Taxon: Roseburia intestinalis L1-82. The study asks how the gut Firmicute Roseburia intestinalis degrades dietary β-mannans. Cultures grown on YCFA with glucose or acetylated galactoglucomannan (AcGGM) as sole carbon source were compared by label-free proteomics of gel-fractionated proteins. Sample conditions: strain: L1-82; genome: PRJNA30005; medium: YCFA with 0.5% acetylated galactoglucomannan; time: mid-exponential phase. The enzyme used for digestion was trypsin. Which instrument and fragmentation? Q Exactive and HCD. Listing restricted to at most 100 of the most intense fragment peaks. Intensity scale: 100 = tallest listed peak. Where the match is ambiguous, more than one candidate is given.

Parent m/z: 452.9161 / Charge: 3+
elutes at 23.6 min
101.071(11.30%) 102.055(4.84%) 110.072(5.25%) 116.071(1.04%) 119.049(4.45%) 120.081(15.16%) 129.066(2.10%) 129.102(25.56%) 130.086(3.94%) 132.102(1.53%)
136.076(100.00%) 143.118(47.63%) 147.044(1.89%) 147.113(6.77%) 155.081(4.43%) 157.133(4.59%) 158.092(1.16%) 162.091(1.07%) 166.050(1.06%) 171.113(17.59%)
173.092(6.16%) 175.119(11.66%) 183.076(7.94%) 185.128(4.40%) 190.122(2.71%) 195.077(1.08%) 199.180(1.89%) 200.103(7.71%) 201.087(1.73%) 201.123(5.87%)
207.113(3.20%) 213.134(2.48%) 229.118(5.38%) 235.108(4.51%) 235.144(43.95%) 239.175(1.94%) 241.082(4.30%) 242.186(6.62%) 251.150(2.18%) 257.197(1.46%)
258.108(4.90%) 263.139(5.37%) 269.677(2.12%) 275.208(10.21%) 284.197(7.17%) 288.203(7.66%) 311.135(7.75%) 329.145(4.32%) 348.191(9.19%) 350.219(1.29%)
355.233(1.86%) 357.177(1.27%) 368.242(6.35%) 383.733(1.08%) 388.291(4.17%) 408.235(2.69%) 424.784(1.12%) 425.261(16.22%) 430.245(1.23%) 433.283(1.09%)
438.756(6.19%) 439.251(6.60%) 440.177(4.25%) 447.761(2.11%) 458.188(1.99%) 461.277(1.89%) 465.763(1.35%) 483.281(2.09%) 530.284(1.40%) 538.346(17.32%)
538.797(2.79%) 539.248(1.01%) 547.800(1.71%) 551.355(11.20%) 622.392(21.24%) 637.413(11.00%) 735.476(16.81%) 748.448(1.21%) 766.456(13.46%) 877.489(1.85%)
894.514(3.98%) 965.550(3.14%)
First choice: YVEAQEVIHLR (prob. 0.99)
Chemical formula: C61H97N17O18; Calculated mass: 1355.7197 Da; Precursor error: +4.9 ppm; Cleavages seen: 9 of 10; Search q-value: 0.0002; Residues whose order the peaks leave open: Y1-V2
Fragment ions: 175.119 is y1 | 288.203 is y2 | 425.261 is y3 | 213.134 is y3(2+) | 538.346 is y4 | 269.677 is y4(2+) | 637.413 is y5 | 766.456 is y6 | 383.733 is y6(2+) | 894.514 is y7 | 447.761 is y7(2+) | 965.550 is y8 | 483.281 is y8(2+) | 547.800 is y9(2+) | 263.139 is b2 | 158.092 is y1-NH3 | 408.235 is y3-NH3 | 748.448 is y6-H2O | 877.489 is y7-NH3 | 438.756 is y7-H2O(2+) | 439.251 is y7-NH3(2+) | 538.797 is y9-H2O(2+) | 235.144 is a2 | 173.092 is int EA-CO | 183.076 is int EA-H2O | 200.103 is int AQ | 201.087 is int EA | 201.123 is int VE-CO | 229.118 is int VE | 251.150 is int IH | 258.108 is int QE | 311.135 is int EAQ-H2O | 329.145 is int EAQ | 350.219 is int VIH | 357.177 is int QEV | 458.188 is int EAQE | 101.071 is Q immonium | 102.055 is E immonium | 110.072 is H immonium | 136.076 is Y immonium
Probable co-eluting peptide: GLLAYLKK, 2+, precursor 453.30. Ions: 147.113 is y1 | 171.113 is b2 | 275.208 is y2 | 284.197 is b3 | 355.233 is b4 | 388.291 is y3 | 551.355 is y4 | 622.392 is y5 | 735.476 is y6